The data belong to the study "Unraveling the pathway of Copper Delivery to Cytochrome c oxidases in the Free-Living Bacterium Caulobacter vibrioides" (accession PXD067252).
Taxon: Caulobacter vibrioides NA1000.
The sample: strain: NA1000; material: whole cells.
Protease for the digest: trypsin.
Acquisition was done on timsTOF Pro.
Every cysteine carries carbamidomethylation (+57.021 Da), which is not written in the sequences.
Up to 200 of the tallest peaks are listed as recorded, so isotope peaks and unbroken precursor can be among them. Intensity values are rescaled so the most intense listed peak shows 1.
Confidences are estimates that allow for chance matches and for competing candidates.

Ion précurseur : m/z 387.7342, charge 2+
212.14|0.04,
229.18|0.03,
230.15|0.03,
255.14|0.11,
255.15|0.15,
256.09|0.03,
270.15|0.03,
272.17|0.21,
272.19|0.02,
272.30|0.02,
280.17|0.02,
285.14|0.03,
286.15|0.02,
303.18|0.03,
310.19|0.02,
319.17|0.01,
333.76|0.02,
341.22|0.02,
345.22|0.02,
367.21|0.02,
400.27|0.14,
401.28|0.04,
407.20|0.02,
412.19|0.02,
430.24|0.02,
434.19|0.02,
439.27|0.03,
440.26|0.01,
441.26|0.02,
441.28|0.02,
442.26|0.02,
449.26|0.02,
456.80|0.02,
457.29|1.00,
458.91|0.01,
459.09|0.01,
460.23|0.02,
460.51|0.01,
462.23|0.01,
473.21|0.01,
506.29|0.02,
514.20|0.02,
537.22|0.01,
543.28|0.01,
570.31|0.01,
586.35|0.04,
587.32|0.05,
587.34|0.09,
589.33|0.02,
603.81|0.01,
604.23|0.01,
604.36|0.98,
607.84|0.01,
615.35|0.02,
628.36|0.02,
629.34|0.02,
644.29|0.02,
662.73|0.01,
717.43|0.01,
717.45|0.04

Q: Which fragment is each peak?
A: y2 +PR (272.17), y3 +K (400.27), y4 +G (457.29), y5 +F (604.36), y6 +L (717.45), y2-NH3 (255.15), y4-NH3 (440.26), y5-NH3 (587.34)

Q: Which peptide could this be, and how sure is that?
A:
#1 GLFGKPR (prob. 0.99)

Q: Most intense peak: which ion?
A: m/z 457.29 is identified as y4, representing the last 4 residues (GKPR), charge 1+.